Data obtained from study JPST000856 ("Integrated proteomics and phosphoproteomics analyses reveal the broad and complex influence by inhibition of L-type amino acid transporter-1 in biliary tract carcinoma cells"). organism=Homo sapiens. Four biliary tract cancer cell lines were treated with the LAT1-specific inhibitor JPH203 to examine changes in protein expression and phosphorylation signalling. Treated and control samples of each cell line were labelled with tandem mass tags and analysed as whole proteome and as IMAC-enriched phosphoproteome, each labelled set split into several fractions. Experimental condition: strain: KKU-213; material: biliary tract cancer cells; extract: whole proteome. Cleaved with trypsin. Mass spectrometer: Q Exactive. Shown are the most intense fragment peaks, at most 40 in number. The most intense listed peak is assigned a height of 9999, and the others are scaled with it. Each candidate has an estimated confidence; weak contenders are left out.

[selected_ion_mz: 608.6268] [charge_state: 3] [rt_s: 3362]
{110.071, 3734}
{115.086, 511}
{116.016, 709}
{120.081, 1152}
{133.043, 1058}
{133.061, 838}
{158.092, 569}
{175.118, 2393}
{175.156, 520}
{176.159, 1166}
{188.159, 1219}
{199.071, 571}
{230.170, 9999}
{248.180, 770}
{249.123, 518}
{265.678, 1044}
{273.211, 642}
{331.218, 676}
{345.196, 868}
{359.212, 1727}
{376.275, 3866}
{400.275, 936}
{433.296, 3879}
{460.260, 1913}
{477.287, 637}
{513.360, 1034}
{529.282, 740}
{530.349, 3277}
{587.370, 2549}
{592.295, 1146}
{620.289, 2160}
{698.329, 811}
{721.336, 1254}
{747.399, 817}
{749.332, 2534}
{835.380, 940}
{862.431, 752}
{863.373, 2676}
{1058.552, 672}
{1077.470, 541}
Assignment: [TMT6plex]-ETC[Carbamidomethyl]ENVDC[Carbamidomethyl]GPGK[TMT6plex], probability 99%
Mods: a TMT 6/10/11-plex tag on the N-terminus, carbamidomethylation on C3, carbamidomethylation on C8 and a TMT 6/10/11-plex tag on K12
Elemental formula: C68[13C]8H124N18[15N]2O27S2
Calculated monoisotopic mass: 1822.8595 Da
Mass error: -0.5 ppm
Explained intensity: 67%
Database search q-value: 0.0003
Taxon: Homo sapiens
Observed mass: 1822.859 Da
Order not shown by the fragments: none
Interpreted peaks:
imm C(cam) 133.043
intact tag 230.170
y3++ 265.678
a1 331.218
b1 359.212
y1 376.275
y2 433.296
b2 460.260
y3 530.349
y4 587.370
a3 592.295
b3 620.289
a4 721.336
y5 747.399
b4 749.332
a5 835.380
y6 862.431
b5 863.373
b7 1077.470